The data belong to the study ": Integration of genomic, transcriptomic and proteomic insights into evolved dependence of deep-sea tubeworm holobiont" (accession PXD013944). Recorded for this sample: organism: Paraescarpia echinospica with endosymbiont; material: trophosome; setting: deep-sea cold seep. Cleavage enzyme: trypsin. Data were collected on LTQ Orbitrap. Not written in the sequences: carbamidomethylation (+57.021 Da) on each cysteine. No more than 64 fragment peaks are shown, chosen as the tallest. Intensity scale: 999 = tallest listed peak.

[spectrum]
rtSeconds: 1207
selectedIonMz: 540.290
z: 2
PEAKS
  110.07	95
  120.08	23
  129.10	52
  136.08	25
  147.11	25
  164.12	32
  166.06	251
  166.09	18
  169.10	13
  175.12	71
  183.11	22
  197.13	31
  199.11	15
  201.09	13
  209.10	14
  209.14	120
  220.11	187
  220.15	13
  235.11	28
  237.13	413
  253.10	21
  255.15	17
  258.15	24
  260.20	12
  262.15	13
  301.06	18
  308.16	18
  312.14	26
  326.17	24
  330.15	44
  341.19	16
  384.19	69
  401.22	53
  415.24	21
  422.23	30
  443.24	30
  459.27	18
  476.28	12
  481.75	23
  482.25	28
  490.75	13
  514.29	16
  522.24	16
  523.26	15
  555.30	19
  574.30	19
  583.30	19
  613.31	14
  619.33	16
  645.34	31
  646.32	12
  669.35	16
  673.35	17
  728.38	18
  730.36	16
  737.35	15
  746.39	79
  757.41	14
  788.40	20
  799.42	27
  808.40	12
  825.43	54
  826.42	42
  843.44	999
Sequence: VHPTMIPER
Confidence: 0.99
Chemical formula: C47H78N14O13S
Calculated monoisotopic mass: 1078.5593 Da
Share of listed intensity explained: 65%
Peaks accounted for: 110.07 = imm. H; 175.12 = y1; 199.11 = int(PT); 209.14 = a2; 237.13 = b2; 312.14 = int(PTM-H2O); 330.15 = int(PTM); 384.19 = y3-NH3; 401.22 = y3; 422.23 = y7 2+; 443.24 = int(PTMI); 481.75 = y8-H2O 2+; 482.25 = y8-H2O 2+ M+1; 490.75 = y8 2+; 514.29 = y4; 645.34 = y5; 728.38 = y6-H2O; 746.39 = y6; 825.43 = y7-H2O; 826.42 = y7-NH3; 843.44 = y7